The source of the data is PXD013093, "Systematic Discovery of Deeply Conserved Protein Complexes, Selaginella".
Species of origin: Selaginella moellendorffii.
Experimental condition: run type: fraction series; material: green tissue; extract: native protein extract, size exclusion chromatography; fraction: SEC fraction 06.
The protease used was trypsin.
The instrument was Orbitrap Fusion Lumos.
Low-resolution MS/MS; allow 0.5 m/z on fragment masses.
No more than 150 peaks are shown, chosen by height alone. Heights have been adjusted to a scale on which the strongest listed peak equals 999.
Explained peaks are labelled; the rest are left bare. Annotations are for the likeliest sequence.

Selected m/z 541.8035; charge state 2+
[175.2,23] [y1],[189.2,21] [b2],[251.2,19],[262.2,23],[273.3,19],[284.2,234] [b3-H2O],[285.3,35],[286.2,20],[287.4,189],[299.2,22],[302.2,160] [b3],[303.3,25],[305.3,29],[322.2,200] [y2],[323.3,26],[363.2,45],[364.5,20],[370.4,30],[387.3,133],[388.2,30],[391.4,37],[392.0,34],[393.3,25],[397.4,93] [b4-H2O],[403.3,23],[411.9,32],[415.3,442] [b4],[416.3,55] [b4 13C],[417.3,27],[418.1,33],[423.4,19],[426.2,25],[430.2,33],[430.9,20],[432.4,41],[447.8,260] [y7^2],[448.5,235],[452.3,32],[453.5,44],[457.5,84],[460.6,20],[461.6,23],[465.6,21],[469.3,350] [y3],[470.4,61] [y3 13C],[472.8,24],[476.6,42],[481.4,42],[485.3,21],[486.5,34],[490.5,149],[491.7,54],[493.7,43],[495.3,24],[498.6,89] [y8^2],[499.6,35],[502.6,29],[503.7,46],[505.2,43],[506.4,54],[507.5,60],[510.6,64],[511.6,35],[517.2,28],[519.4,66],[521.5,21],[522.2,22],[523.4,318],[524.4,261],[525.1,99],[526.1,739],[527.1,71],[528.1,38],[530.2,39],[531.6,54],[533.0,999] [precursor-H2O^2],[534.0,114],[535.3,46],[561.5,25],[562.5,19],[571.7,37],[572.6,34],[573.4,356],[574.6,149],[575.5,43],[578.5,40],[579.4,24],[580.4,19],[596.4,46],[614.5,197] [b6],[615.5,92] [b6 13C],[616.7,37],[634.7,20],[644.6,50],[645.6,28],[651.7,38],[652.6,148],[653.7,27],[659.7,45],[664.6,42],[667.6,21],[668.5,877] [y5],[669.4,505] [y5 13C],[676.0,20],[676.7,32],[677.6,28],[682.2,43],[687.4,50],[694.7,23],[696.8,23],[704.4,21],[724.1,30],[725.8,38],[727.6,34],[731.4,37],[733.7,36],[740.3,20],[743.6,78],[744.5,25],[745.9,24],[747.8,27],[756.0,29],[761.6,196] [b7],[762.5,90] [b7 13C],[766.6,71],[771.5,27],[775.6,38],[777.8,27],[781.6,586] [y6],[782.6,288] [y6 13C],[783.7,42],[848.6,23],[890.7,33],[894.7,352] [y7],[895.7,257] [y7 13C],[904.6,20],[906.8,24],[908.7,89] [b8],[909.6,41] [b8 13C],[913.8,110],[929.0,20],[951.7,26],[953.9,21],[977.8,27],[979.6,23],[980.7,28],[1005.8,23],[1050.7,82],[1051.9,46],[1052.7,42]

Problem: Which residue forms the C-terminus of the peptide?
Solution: Arginine (R)

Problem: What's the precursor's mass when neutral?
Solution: Using (m/z − 1.00728) × 2, the mass is 1081.592 Da.

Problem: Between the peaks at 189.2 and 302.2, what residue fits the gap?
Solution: The gap comes to 113.0. The residue that fits is leucine or isoleucine (L/I), residue mass 113.1.

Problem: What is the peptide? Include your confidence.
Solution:
  STLIQAFFR (prob. 0.99)

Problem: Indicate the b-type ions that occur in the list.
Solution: b2, b3, b4, b6, b7 and b8.

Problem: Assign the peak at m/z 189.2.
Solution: At m/z 189.2: b2, corresponding to the first 2 residues (ST), charge 1+.